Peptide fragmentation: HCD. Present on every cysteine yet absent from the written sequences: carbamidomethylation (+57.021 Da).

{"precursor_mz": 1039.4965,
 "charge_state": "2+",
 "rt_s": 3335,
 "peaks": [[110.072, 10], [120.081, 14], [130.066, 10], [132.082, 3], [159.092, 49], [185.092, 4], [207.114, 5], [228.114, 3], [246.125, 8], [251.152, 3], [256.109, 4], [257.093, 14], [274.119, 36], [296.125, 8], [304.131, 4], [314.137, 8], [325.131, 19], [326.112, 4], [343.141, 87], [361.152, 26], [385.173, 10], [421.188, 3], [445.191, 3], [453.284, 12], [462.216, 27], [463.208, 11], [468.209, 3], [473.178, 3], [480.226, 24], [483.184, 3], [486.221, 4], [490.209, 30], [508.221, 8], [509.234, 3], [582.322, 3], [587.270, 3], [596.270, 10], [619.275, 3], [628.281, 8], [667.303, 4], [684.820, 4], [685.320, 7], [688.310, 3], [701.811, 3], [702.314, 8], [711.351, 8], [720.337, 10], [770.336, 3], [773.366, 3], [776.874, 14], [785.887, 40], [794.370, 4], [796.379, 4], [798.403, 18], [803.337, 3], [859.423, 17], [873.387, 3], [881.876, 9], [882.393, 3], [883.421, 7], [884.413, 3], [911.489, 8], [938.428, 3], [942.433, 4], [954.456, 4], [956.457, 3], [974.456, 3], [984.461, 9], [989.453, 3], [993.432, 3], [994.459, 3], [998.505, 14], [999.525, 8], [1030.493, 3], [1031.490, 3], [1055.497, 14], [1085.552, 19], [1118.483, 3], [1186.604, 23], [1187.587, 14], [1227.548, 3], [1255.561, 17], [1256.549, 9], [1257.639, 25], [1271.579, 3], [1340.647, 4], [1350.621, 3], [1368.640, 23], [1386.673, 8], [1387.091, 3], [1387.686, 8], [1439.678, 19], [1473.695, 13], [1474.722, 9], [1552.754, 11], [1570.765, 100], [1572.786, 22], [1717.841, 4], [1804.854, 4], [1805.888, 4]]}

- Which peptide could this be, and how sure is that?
  WSSFPSEATSSLSEEHLAL [near certain]

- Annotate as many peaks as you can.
  453.284 (y4), 582.322 (y5), 798.403 (y7), 911.489 (y8), 1085.552 (y10), 1186.604 (y11), 1257.639 (y12), 1386.673 (y13), 1570.765 (y15), 785.887 (y15(2+)), 1717.841 (y16), 859.423 (y16(2+)), 1804.854 (y17), 274.119 (b2), 361.152 (b3), 508.221 (b4), 993.432 (b9), 881.876 (b16(2+)), 938.428 (b17(2+)), 1552.754 (y15-H2O), 776.874 (y15-H2O(2+)), 256.109 (b2-H2O), 343.141 (b3-H2O), 490.209 (b4-H2O), 587.270 (b5-H2O), 803.337 (b7-H2O), 246.125 (a2), 480.226 (a4), 1030.493 (parent-H2O(2+)), 185.092 (int PS), 251.152 (int HL), 296.125 (int PSE-H2O), 314.137 (int PSE), 385.173 (int PSEA), 483.184 (int SEEH), 486.221 (int PSEAT), 509.234 (int EEHL), 110.072 (imm H), 120.081 (imm F), 159.092 (imm W), 1387.686 (y13 13C)

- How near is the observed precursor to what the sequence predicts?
  Computed m/z 1039.4893, giving +6.9 ppm error.

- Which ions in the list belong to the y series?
  y4, y5, y7, y8, y10, y11, y12, y13, y15, y16 and y17.

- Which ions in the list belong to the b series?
  b2, b3, b4, b9, b16 and b17.